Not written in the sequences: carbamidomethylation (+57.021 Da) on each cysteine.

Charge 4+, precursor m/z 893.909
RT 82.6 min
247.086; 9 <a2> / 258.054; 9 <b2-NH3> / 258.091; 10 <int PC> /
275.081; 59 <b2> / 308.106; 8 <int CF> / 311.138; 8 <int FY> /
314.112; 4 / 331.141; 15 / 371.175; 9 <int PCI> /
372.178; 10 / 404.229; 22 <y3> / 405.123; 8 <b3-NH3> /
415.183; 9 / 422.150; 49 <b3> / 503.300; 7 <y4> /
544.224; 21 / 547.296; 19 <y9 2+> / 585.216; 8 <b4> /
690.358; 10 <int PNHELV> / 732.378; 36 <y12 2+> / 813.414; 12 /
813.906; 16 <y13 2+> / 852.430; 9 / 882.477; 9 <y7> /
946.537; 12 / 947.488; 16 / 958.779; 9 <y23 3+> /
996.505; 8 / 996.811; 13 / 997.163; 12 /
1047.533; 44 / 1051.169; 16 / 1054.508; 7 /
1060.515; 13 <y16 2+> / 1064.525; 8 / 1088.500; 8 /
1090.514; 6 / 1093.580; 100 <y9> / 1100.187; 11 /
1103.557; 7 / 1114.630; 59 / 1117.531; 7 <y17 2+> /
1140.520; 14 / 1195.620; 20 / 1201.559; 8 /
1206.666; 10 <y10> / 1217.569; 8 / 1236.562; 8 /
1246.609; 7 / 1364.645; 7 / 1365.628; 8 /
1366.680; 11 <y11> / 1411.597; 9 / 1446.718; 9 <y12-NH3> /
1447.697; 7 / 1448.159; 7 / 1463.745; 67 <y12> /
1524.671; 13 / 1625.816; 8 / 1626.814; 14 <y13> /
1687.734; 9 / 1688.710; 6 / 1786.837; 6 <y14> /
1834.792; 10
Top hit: NCFYLSNARPDNWFCYPCIPNHELVWAK isolated at M+1
Reliability: leaning
Alternatives: NCFYLSN(deam)ARPDNWFCYPCIPNHELVWAK (doubtful); NCFYLSNARPDN(deam)WFCYPCIPNHELVWAK (doubtful)
Source protein: Zinc finger MYND domain-containing protein 11 (ZMYND11, Q15326); Protein's organism: Homo sapiens; Observed mass: 3571.607 Da (M+1 peak)

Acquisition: The analysed material came from Homo sapiens. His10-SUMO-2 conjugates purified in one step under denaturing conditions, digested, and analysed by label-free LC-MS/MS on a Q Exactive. Sample details: strain: U2OS; treatment: hydroxyurea; time: 2 h; extract: His10-SUMO-2 conjugate purification (denaturing). enzyme=trypsin. The data were collected using HCD fragmentation.